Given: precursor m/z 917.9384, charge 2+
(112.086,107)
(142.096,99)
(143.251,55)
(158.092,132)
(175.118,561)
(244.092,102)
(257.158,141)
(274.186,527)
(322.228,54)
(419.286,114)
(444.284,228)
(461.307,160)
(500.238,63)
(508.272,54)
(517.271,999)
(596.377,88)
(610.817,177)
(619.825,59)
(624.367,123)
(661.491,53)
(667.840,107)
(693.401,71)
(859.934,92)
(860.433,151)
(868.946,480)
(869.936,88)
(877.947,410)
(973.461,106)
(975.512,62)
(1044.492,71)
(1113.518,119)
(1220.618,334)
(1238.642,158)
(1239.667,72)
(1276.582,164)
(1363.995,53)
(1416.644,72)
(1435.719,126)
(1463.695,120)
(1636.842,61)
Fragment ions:
- 175.118: y1 +R
- 274.186: y2 +V
- 517.271: y5 +GGE
- 973.461: y11
- 1044.492: y12 +A
- 461.307: b1 +[iTRAQ8plex]-R
- 624.367: b2 +Y
- 158.092: y1-NH3
- 257.158: y2-NH3
- 500.238: y5-NH3
- 1113.518: y13-H3PO4
- 1276.582: y14-H3PO4
- 693.401: b3-H3PO4
- 1220.618: b10-H3PO4
- 610.817: b10-H3PO4++
- 667.840: b12-H3PO4++
- 1463.695: b13-H3PO4
- 596.377: a2
- 868.946: precursor-H3PO4++
- 244.092: int(GGE)
- 112.086: imm. R-NH3
Best hit: [iTRAQ8plex]-RYS[Phospho]AGGGGLDGGEVR, near certain
Modifications: an iTRAQ 8-plex tag on the N-terminus and phosphorylation on S3
Monoisotopic mass: 1833.8677 Da
Precursor error: -3.0 ppm
Share of listed intensity explained: 70%
Measured neutral mass: 1833.862 Da
Residues whose order the peaks leave open: G5-D10, G11-E13

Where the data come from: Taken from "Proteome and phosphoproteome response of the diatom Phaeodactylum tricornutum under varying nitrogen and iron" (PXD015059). Species sampled: Phaeodactylum tricornutum. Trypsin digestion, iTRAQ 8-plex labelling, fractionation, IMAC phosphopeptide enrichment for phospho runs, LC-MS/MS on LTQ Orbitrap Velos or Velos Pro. Sample conditions: material: cells; fraction: fraction 2. Acquisition instrument: LTQ Orbitrap Velos.